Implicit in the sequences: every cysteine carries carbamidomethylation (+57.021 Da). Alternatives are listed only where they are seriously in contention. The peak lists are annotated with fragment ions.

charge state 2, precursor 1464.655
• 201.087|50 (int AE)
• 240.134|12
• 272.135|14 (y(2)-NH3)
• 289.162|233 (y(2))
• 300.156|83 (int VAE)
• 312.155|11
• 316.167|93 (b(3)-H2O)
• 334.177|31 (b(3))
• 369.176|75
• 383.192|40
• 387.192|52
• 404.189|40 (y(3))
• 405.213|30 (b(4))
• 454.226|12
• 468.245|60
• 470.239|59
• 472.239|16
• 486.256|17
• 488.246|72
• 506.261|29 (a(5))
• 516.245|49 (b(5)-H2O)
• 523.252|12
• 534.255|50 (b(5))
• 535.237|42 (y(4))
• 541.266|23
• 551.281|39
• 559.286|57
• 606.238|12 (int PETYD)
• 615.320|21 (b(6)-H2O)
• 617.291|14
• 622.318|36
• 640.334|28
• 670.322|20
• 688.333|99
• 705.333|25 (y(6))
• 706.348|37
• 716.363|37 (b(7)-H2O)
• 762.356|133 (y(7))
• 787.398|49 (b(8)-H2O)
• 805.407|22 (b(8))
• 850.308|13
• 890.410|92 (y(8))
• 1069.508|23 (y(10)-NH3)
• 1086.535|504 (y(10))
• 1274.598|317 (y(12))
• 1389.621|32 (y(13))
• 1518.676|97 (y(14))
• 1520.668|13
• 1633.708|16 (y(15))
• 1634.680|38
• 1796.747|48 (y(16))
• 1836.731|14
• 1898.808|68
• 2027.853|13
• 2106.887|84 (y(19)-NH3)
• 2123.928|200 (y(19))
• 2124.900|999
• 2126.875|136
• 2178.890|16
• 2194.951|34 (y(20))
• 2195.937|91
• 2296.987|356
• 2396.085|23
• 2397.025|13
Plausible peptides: {"FSVAEVTAPETYDEDGMPVQGGLMDNR": "99%"}
Modifications: none
Molecular formula: C124H190N32O46S2
Calculated mass: 2927.2953 Da
Share of listed intensity explained: 49%
Bond coverage: 17 of 26
Precursor neutral mass: 2927.295 Da
Order not shown by the fragments: F1-V3, V6-T7, P9-T11, G16-M17, P18-V19, G22-L23, N26-R27

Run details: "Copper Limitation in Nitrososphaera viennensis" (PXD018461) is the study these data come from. The sample is from Nitrososphaera viennensis EN76. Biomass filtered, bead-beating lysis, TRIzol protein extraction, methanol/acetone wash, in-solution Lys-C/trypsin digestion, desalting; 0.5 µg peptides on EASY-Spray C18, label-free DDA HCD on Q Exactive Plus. Digestion protease: trypsin. Data acquired on Q Exactive Plus. Multiply charged fragments may be listed at their singly charged m/z, since the data were charge-deconvoluted.